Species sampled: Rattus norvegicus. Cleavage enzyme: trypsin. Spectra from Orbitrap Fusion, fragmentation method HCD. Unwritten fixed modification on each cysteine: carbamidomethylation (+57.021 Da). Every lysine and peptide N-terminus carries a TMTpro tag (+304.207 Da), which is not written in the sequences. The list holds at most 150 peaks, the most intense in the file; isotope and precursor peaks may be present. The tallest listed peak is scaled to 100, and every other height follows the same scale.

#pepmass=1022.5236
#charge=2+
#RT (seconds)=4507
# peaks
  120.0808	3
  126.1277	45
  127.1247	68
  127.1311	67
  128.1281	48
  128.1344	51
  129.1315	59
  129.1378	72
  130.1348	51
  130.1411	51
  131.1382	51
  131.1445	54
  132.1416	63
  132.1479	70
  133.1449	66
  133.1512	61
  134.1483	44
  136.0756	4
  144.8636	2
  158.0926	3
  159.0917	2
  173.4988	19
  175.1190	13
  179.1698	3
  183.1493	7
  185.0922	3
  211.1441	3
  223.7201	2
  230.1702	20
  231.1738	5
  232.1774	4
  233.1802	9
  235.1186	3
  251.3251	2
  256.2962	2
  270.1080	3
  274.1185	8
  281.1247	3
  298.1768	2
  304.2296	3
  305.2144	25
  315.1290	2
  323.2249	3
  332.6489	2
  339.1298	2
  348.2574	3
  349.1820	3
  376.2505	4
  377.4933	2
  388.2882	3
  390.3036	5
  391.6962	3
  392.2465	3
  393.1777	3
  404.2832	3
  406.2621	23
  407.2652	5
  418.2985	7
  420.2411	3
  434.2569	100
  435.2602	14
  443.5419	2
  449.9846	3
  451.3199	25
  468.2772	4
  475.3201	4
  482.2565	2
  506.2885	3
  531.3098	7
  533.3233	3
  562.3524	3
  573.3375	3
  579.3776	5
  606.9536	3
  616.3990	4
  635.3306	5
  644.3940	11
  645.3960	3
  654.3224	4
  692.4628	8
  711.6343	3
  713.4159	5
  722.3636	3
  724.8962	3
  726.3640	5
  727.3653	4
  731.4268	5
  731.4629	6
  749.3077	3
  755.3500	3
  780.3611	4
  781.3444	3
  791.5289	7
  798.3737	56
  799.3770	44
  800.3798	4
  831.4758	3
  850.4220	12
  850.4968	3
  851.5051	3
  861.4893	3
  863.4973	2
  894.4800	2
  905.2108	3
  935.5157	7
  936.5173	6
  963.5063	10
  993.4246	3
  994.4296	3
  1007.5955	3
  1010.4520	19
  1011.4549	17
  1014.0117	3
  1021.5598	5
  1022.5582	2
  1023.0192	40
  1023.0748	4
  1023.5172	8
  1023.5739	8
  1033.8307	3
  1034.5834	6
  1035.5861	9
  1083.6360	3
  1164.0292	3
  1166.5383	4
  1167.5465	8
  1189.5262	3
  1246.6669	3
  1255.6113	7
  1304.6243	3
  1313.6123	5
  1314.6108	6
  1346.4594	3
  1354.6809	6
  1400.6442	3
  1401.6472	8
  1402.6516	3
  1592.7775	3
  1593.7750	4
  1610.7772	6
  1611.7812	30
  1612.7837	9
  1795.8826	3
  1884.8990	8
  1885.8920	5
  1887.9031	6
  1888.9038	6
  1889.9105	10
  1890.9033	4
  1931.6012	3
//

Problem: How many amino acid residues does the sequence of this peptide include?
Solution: It contains 17 residues.

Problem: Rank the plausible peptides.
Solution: EPLSFGVPDGSTGFSSR (secure)

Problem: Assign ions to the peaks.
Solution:
m/z 175.1190: y1
m/z 349.1820: y3
m/z 654.3224: y6
m/z 798.3737: y8
m/z 1010.4520: y10
m/z 1166.5383: y12
m/z 1313.6123: y13
m/z 1400.6442: y14
m/z 1610.7772: y16
m/z 434.2569: b1
m/z 531.3098: b2
m/z 644.3940: b3
m/z 731.4268: b4
m/z 935.5157: b6
m/z 1034.5834: b7
m/z 1246.6669: b9
m/z 158.0926: y1-NH3
m/z 780.3611: y8-H2O
m/z 781.3444: y8-NH3
m/z 993.4246: y10-NH3
m/z 1592.7775: y16-H2O
m/z 713.4159: b4-H2O
m/z 406.2621: a1
m/z 616.3990: a3
m/z 1014.0117: parent-NH3^2
m/z 183.1493: int. PL-CO
m/z 211.1441: int. PL
m/z 270.1080: int. PDG
m/z 298.1768: int. PLS
m/z 393.1777: int. STGF
m/z 120.0808: imm. F
m/z 305.2144: whole tag
m/z 126.1277: reporter ion
m/z 127.1247: reporter ion
m/z 127.1311: reporter ion
m/z 128.1281: reporter ion
m/z 128.1344: reporter ion
m/z 129.1315: reporter ion
m/z 129.1378: reporter ion
m/z 130.1348: reporter ion
m/z 130.1411: reporter ion
m/z 131.1382: reporter ion
m/z 131.1445: reporter ion
m/z 132.1416: reporter ion
m/z 132.1479: reporter ion
m/z 133.1449: reporter ion
m/z 133.1512: reporter ion
m/z 134.1483: reporter ion
m/z 407.2652: a1 13C
m/z 435.2602: b1 13C
m/z 645.3960: b3 13C
m/z 799.3770: y8 13C
m/z 800.3798: y8 13C2
m/z 936.5173: b6 13C
m/z 994.4296: y10-NH3 13C
m/z 1011.4549: y10 13C
m/z 1314.6108: y13 13C
m/z 1593.7750: y16-H2O 13C

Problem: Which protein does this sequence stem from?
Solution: Receptor-binding cancer antigen expressed on SiSo cells (Ebag9, Q5PQP2), residues 114 to 130.

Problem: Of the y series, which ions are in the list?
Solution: y1, y3, y6, y8, y10, y12, y13, y14 and y16.

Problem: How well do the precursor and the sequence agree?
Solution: Error in ppm: +4.5 (calculated m/z 1022.5190).

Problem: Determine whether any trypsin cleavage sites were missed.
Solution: Missed cleavages: none.